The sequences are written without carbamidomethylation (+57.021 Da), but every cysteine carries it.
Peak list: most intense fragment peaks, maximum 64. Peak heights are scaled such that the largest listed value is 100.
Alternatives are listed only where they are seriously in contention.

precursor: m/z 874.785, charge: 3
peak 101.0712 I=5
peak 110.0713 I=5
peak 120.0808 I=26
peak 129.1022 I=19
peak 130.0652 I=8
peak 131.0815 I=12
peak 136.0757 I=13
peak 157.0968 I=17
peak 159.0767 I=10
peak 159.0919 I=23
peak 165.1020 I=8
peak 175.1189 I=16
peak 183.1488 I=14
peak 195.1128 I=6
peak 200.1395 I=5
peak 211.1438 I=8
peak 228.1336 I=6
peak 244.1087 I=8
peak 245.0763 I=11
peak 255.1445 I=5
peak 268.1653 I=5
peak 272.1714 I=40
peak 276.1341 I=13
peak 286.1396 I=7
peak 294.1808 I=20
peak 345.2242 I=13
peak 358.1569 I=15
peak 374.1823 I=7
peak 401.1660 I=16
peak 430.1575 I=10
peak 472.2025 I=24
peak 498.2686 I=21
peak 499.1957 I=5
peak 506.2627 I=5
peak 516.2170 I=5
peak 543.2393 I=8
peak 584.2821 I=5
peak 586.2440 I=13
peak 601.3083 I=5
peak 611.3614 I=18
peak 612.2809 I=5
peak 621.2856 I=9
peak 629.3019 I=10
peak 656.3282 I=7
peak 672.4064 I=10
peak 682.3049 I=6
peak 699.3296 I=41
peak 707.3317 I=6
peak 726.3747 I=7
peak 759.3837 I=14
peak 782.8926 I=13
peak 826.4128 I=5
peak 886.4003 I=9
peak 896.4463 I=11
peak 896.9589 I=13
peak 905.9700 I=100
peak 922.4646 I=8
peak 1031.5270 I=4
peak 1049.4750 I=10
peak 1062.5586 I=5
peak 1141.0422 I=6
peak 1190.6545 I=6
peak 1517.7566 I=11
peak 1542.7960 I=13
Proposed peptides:
* [+43.0058]-IEDANLIPPVPDDKFQDLVDAVR	very strong, 99%
Modifications: carbamylation on the N-terminus | Molecular formula: C116H184N30O39 | Monoisotopic mass: 2621.3337 Da | Intensity explained: 58% | Taxon: Homo sapiens | Measured neutral mass: 2621.333 Da | Order not fixed by the main ion series: P8-V10, P11-D13, F15-D17, L18-D20, A21-V22
Peak annotations:
immonium Q: 101.0712
immonium F: 120.0808
a1: 129.1022
b1: 157.0968
y1: 175.1189
int. IP-CO: 183.1488
int. PP: 195.1128
int. NL-CO: 200.1395
int. IP: 211.1438
int. NL: 228.1336
int. ED: 245.0763
int. FQ: 276.1341
b2: 286.1396
int. PPV: 294.1808
y3: 345.2242
b3: 401.1660
int. EDAN: 430.1575
b4: 472.2025
int. PPVPD: 506.2627
b5: 586.2440
int. PPVPDD: 621.2856
y6: 672.4064
b6-NH3: 682.3049
b6: 699.3296
y13^2+: 759.3837
y16-H2O^2+: 896.9589
y16^2+: 905.9700
y9: 1062.5586
y10: 1190.6545
y13: 1517.7566

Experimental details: The specimen is from Homo sapiens. Digestion was done with trypsin. Spectra were acquired by HCD fragmentation.